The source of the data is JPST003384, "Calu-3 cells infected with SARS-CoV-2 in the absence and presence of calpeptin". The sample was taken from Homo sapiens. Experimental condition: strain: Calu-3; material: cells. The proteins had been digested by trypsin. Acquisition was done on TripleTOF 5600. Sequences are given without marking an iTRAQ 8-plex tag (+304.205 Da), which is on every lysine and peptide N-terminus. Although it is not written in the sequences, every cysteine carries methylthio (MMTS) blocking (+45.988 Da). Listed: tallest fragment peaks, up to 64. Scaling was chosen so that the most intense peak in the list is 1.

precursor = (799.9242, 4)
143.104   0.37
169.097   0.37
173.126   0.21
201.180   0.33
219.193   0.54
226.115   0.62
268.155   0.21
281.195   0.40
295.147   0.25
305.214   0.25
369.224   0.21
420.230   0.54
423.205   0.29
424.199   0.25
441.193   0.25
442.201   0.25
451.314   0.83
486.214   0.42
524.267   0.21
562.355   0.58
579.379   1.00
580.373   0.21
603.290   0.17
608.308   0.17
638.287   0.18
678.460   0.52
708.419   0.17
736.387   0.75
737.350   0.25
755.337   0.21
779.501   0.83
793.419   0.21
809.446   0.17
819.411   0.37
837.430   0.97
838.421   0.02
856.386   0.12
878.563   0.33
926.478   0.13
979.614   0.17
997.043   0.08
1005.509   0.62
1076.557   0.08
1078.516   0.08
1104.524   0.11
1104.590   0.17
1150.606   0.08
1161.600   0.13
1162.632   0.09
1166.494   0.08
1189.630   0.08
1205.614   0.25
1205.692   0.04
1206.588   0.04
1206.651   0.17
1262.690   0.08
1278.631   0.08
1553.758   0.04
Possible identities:
- DSTQTPAVTPQSQPATTDSTVTVQK (90%)
Monoisotopic mass: 3195.6720 Da
Intensity explained: 46%
Bonds covered: 11 of 24
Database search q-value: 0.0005
Protein: Carnitine O-palmitoyltransferase 2, mitochondrial (CPT2, P23786)
Residues: 390-414
Measured neutral mass: 3195.668 Da
Order not fixed by the main ion series: D1-T3, P6-A7, P10-S19, T22-V23
Peak annotations: internal PA 169.097, tag ion 305.214, y1 451.314, y2-NH3 562.355, y2 579.379, b3 608.308, b4 736.387, y4 779.501, b5-H2O 819.411, b5 837.430, y5 878.563, y6 979.614, b7 1005.509, b8 1104.590, b9 1205.614